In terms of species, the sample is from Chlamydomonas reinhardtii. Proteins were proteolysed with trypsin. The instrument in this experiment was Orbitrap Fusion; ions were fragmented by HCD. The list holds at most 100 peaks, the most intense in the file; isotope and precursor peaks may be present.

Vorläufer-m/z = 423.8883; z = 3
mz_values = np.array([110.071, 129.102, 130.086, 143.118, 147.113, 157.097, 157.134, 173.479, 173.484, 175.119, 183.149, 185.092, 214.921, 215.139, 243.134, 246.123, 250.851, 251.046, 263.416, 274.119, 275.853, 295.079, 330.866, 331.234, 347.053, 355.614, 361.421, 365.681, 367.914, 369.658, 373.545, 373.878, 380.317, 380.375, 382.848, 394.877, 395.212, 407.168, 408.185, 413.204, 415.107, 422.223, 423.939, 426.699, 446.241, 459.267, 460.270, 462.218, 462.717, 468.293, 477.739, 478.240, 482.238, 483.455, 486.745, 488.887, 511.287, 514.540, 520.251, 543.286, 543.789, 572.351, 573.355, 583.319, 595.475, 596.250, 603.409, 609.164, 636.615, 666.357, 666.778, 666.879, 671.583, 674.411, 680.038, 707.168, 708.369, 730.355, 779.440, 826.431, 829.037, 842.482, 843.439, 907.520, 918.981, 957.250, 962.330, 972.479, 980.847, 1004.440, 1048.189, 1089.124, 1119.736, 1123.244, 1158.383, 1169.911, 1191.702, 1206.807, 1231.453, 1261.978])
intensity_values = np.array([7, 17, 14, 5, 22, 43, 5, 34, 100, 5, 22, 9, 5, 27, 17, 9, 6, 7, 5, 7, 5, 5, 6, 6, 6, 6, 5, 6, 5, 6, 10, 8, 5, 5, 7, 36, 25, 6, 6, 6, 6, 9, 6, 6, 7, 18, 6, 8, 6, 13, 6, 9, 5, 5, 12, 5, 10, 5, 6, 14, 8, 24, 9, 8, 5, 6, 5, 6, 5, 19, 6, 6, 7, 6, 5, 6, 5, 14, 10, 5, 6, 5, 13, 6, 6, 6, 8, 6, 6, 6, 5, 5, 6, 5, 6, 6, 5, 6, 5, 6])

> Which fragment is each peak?
110.071 is immonium H, 129.102 is y_1-H2O, 130.086 is y_1-NH3, 147.113 is y_1, 157.097 is a_2, 185.092 is b_2, 331.234 is y_3, 365.681 is y_6++, 394.877 is y_10+++, 395.212 is y_10+++ iso1, 422.223 is y_7++, 468.293 is y_4, 477.739 is y_8-H2O++, 486.745 is y_8++, 511.287 is y_9-CH4SO++, 543.286 is y_9++, 543.789 is y_9++ iso1, 583.319 is y_5, 666.357 is y_6-CH4SO, 730.355 is y_6, 779.440 is y_7-CH4SO, 843.439 is y_7, 972.479 is y_8

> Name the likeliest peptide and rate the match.
- SPLEIM(+15.99)DHALK - high